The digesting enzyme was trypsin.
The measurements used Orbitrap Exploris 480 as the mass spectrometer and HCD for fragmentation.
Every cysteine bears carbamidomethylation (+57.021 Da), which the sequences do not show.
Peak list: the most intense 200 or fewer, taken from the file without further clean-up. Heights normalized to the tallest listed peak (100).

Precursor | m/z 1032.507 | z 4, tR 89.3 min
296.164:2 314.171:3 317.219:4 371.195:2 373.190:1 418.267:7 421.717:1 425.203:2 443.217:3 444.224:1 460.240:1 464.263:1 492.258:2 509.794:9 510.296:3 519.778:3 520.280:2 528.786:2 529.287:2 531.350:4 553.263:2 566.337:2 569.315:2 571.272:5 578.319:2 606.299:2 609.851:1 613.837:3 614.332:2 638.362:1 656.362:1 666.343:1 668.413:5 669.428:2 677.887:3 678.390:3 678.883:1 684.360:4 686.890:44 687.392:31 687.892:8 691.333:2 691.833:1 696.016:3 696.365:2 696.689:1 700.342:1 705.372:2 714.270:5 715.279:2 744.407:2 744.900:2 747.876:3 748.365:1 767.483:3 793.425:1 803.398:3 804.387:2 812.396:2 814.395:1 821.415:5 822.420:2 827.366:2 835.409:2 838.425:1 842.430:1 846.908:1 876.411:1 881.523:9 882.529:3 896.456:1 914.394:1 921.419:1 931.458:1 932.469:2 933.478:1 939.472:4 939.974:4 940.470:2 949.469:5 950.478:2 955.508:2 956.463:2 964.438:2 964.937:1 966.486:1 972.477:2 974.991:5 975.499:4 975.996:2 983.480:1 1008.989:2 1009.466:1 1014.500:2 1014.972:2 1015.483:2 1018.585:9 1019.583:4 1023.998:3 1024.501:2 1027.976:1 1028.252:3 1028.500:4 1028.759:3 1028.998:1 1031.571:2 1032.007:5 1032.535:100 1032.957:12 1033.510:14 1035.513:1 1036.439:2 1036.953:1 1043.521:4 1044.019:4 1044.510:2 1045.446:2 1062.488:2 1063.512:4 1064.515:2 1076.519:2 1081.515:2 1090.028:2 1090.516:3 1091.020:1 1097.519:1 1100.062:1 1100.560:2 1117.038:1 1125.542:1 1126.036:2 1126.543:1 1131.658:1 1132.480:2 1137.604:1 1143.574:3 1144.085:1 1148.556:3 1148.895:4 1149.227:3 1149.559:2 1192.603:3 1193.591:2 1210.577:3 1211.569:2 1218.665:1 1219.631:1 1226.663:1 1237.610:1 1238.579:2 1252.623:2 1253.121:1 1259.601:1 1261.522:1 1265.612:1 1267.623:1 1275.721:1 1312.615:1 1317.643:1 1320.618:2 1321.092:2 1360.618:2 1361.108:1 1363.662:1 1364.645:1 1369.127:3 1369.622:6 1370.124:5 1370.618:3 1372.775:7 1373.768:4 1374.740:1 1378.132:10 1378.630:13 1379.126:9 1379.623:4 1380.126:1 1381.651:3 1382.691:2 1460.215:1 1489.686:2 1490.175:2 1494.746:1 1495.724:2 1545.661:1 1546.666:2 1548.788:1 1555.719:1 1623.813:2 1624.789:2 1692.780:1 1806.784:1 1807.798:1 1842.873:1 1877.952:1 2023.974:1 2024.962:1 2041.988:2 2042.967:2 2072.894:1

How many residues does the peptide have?
Its length is 38 residues.

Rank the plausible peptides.
- EALEQIHQNFGNLESMSLHASTSDDPGSIHNVHLTVAK, 99%

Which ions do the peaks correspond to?
- 686.890: y13²⁺
- 687.392: y13²⁺ M+1
- 1378.630: b25²⁺ M+1
- 1378.132: b25²⁺
- 1018.585: y9
- 1379.126: b25²⁺ M+2
- 881.523: y8
- 509.794: y9²⁺
- 687.892: y13²⁺ M+2
- 418.267: y4
- 1372.775: y13
- 1369.622: b25-NH3²⁺
- 668.413: y6
- 949.469: b8
- 1370.124: b25-NH3²⁺ M+1
- 571.272: b5
- 974.991: y19²⁺
- 821.415: b7
- 1148.895: y32³⁺ M+1
- 1044.019: y20²⁺ M+1
- 1043.521: y20²⁺
- 939.472: y18²⁺
- 975.499: y19²⁺ M+1
- 684.360: b6
- 1373.768: y13 M+1
- 939.974: y18²⁺ M+1
- 1028.500: parent-NH3⁴⁺ M+1
- 531.350: y5
- 317.219: y3
- 1019.583: y9 M+1
- 1379.623: b25²⁺ M+3
- 1063.512: b9
- 1148.556: y32³⁺
- 1369.127: b25-H2O²⁺
- 1210.577: b10
- 314.171: b3
- 678.390: y13-NH3²⁺
- 510.296: y9²⁺ M+1
- 1028.759: parent-NH3⁴⁺ M+2
- 1370.618: b25-NH3²⁺ M+2
- 767.483: y7
- 1028.252: parent-NH3⁴⁺
- 443.217: b4
- 677.887: y13-H2O²⁺
- 696.016: y20³⁺
- 747.876: b13²⁺
- 882.529: y8 M+1
- 1381.651: b12
- 1149.227: y32³⁺ M+2
- 803.398: b7-H2O
- 1143.574: y22²⁺
- 371.195: internal LEQ
- 940.470: y18²⁺ M+2
- 1090.028: b19²⁺
- 1149.559: y32³⁺ M+3
- 425.203: b4-H2O
- 566.337: y10²⁺
- 1126.036: b20²⁺ M+1
- 822.420: b7 M+1
- 744.407: y14²⁺
- 804.387: b7-NH3
- 1064.515: b9 M+1
- 691.333: b12²⁺
- 296.164: b3-H2O
- 553.263: b5-H2O
- 1100.560: y21²⁺ M+1
- 812.396: b14²⁺
- 2041.988: b18
- 975.996: y19²⁺ M+2
- 1252.623: y24²⁺
- 950.478: b8 M+1
- 1081.515: b19-NH3²⁺
- 1490.175: b28-H2O²⁺ M+1
- 606.299: internal PGSIHN
- 1489.686: b28-H2O²⁺
- 1320.618: b24²⁺
- 492.258: internal PGSIH
- 932.469: b8-H2O M+1
- 835.409: y24³⁺
- 931.458: b8-H2O
- 1144.085: y22²⁺ M+1
- 921.419: b16²⁺
- 846.908: b15-H2O²⁺
- 691.833: b12²⁺ M+1
- 638.362: y12²⁺
- 666.343: b6-H2O
- 793.425: a7
- 1125.542: b20²⁺
- 2024.962: b18-H2O M+1
- 933.478: b8-H2O M+2
- 464.263: internal IHNV
- 1100.062: y21²⁺
- 609.851: y11²⁺
- 1494.746: b13
- 1364.645: b12-NH3
- 1126.543: b20²⁺ M+2
- 1131.658: y10
- 1275.721: y12
- 1877.952: y18
- 1267.623: b11
- 444.224: b4 M+1
- 966.486: y19-NH3²⁺
- 1253.121: y24²⁺ M+1
- 1842.873: y34²⁺
- 2023.974: b18-H2O
- 1363.662: b12-H2O
- 1117.038: b20-NH3²⁺
- 1692.780: b15-H2O
- 656.362: a6

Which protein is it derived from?
Egg protein 80 (E5EVW0), residues 193 to 230; it is shared, with other genes numbering 1.